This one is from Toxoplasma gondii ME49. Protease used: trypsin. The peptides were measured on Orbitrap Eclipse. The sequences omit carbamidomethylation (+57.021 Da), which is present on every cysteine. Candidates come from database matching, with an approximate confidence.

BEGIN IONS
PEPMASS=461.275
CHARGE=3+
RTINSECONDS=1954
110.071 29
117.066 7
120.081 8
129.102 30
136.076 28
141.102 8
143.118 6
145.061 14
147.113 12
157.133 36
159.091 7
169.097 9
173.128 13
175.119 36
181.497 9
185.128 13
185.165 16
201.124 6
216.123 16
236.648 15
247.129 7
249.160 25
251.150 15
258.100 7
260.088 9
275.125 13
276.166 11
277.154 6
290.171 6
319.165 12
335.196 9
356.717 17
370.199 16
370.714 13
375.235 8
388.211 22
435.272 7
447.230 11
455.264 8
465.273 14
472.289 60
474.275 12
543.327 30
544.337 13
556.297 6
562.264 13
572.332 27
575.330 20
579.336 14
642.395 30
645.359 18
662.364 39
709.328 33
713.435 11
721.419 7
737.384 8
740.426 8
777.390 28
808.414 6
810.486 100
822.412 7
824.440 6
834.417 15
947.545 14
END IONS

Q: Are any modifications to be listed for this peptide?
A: No, none to report.

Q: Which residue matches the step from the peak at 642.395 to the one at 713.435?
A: The gap is 71.040, which matches alanine (A), residue mass 71.037.

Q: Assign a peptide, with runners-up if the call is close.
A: ALLHHPAVAPSLR (firm)

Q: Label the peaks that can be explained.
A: 110.071: Imm-H, 141.102: int(PA-28), 157.133: a2, 169.097: int(PA), 173.128: int(SL-28), 175.119: y1, 185.128: b2, 201.124: int(SL), 236.648: y4(2+), 247.129: int(HH-28), 251.150: int(LH), 275.125: int(HH), 335.196: b6(2+), 370.714: b7(2+), 375.235: y3, 388.211: int(LHH), 435.272: b4, 465.273: y9-18(2+), 472.289: y4, 474.275: y9(2+), 543.327: y5, 544.337: a5, 572.332: b5, 642.395: y6, 713.435: y7, 740.426: b7, 810.486: y8, 947.545: y9

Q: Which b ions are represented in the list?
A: b2, b4, b5, b6 and b7.

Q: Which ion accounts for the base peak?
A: Ion y8 is the peak at m/z 810.486: the last 8 residues (PAVAPSLR), charge 1+.

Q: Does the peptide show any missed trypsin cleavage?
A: No missed sites.